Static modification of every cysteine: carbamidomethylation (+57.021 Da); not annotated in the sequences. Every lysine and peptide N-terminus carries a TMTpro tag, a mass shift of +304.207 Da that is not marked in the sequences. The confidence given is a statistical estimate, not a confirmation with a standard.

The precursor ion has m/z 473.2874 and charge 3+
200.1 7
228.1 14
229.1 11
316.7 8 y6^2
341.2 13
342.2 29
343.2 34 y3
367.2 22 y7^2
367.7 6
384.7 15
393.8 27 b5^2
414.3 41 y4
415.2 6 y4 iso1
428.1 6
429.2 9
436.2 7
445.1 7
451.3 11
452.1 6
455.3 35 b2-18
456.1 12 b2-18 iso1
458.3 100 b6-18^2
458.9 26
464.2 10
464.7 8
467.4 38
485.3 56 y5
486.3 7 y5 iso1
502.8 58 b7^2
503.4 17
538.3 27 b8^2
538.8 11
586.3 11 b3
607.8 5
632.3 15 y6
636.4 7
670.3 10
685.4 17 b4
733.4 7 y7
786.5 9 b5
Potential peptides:
* APLVTFAAPAR: 99%
Theoretical neutral mass: 1416.8414 Da
Intensity explained: 64%
Protein match: Htaa domain-containing protein (KY5_2269c, A0A291Q726)
Protein positions: 350-360
Taxon: Streptomyces formicae
Observed mass: 1416.840 Da
Order taken from the database: A1-L3, P9-R11

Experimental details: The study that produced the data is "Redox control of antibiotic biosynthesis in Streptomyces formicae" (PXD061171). Source species: Streptomyces formicae. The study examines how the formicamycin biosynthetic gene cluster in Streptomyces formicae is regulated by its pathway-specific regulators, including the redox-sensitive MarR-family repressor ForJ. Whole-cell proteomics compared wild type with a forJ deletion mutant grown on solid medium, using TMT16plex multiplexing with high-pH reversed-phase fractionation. Sample conditions: material: whole-cell biomass; medium: SFM agar; time: 5 days growth. The digestion used trypsin. Peptides were fragmented with CID and the spectra were recorded on Orbitrap Eclipse. Low-resolution MS/MS; allow 0.5 m/z on fragment masses.